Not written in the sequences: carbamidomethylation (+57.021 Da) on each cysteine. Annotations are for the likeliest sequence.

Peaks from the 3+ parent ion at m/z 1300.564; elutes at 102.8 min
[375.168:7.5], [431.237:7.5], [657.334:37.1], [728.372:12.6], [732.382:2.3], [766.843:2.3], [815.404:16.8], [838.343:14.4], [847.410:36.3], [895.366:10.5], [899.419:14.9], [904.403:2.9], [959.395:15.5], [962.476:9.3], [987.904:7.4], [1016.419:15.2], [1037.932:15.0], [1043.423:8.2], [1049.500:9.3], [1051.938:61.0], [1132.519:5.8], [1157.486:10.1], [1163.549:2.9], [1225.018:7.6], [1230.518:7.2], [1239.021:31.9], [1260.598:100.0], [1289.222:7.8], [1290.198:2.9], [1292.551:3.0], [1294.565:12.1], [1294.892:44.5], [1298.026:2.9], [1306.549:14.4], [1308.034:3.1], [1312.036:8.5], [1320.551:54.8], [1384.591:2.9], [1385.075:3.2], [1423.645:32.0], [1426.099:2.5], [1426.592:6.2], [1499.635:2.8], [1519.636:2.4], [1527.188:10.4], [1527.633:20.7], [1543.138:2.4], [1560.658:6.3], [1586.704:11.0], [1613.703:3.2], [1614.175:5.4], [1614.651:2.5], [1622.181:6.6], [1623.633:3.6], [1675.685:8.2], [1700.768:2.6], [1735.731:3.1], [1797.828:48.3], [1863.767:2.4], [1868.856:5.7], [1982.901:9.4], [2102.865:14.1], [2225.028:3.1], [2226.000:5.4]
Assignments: 431.237 y_3, 657.334 y_5, 728.372 y_6, 815.404 y_7, 962.476 y_8, 1049.500 y_9, 1163.549 y_10, 1260.598 y_11, 1700.768 y_14, 1797.828 y_15, 899.419 y_15²⁺, 1868.856 y_16, 1982.901 y_18, 2225.028 y_20, 1384.591 y_24²⁺, 732.382 b_6, 847.410 b_7, 1132.519 b_10, 1292.551 b_11, 1560.658 b_13, 1675.685 b_14, 838.343 b_14²⁺, 895.366 b_15²⁺, 959.395 b_16²⁺, 987.904 b_17²⁺, 1016.419 b_18²⁺, 2102.865 b_19, 1051.938 b_19²⁺, 1157.486 b_21²⁺, 1239.021 b_22²⁺, 1320.551 b_23²⁺, 1426.099 b_25²⁺, 1543.138 b_27²⁺, 1622.181 b_29²⁺, 1043.423 b_19-NH3²⁺, 1230.518 b_22-NH3²⁺, 1312.036 b_23-NH3²⁺, 1294.565 precursor-H2O³⁺, 1294.892 precursor-NH3³⁺, 375.168 internal PNY, 1426.592 b_25²⁺ M+1
Assignment: VANYQRDGPMCMHDNQGGAPNYYPNSFSAPEQQR
Confidence: secure
PTMs: only the fixed ones | Elemental formula: C164H239N51O55S3 | Theoretical neutral mass: 3898.6635 Da | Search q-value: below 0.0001 | Source protein: Catalase (Cat, P24270) | Location: 383-416 | Taxon: Mus musculus

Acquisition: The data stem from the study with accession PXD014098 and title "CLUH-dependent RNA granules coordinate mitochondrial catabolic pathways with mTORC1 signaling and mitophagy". Taxon: Mus musculus. The sample: material: primary hepatocytes; genotype: liver-specific Cluh knockout. enzyme=trypsin. Instrument used: Q Exactive. Fragmentation used: HCD.